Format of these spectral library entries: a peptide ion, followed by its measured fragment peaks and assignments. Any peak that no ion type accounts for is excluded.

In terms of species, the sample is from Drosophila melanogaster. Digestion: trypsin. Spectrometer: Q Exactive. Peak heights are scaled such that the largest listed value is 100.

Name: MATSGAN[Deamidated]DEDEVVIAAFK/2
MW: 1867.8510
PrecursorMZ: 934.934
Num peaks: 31
129.07 8 GA internal
129.10 37 y1-H2O
130.09 15 y1-NH3
147.11 31 y1
171.08 21 TS-H2O internal
173.09 13 AT internal
175.09 44 a2
189.09 12 TS internal
203.08 63 b2
216.10 13 SGA internal
286.12 15 b3-H2O
294.18 43 y2
304.13 30 b3
331.12 8 SGAN[Deamidated] internal
365.22 41 y3
373.16 28 b4-H2O
430.18 14 b5-H2O
436.25 100 y4
549.34 74 y5
648.41 44 y6
747.48 24 y7
876.52 30 y8
925.94 16 p-H2O++
991.54 44 y9
1120.59 36 y10
1235.61 45 y11
1350.64 87 y12
1421.68 40 y13
1478.70 60 y14
1565.74 45 y15
1666.79 7 y16
P(correct): 99%

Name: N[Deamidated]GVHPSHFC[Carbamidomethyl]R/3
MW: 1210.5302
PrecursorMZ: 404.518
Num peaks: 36
110.07 100 imm H
112.09 3 imm R-NH3
120.08 19 imm F
129.10 15 GV-CO internal
145.06 8 a2
157.10 5 GV internal
173.06 7 b2
175.12 10 y1
185.09 4 PS internal
209.14 4 VH-CO internal
235.12 14 HP internal
237.13 9 VH internal
244.13 5 a3
294.16 14 GVH internal
310.14 21 y4++
314.15 22 y7+++
318.12 3 y2-NH3
335.15 13 y2
344.65 3 y5-H2O++
353.66 10 y5++
366.18 11 y9+++
381.19 6 a4
393.18 4 y6-H2O++
398.51 4 p-H2O+++
398.84 7 p-NH3+++
402.18 48 y6++
409.18 6 b4
461.71 15 y7-H2O++
470.71 18 y7++
482.22 32 y3
548.76 10 y9++
593.27 3 b6
619.28 16 y4
688.30 4 y5-H2O
706.31 24 y5
803.36 42 y6
P(correct): 99%

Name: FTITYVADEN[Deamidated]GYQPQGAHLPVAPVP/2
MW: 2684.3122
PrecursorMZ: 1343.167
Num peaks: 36
197.13 46 y2-H2O
215.14 16 y2
231.11 8 b2-H2O
249.12 16 b2
265.12 15 TY internal
268.17 33 PVA internal
312.19 32 y3
344.20 18 b3-H2O
364.19 14 TYV internal
383.23 24 y4
445.24 36 b4-H2O
463.25 16 b4
464.28 16 PVAPV internal
579.35 29 y6
604.32 61 PQGAHL internal
608.31 36 b5-H2O
707.38 29 b6-H2O
725.39 13 b6
778.41 17 b7-H2O
829.49 16 y8
1068.59 19 y11-NH3
1182.66 100 y12
1285.61 15 b24++
1293.70 20 y13-NH3
1473.77 14 y14
1530.80 34 y15
1645.83 45 y16
1774.88 34 y17
1889.91 37 y18
1960.94 75 y19
1993.88 8 b18
2060.01 26 y20
2106.95 17 b19
2223.05 13 y21
2303.10 25 b21
2374.15 31 b22
P(correct): 99%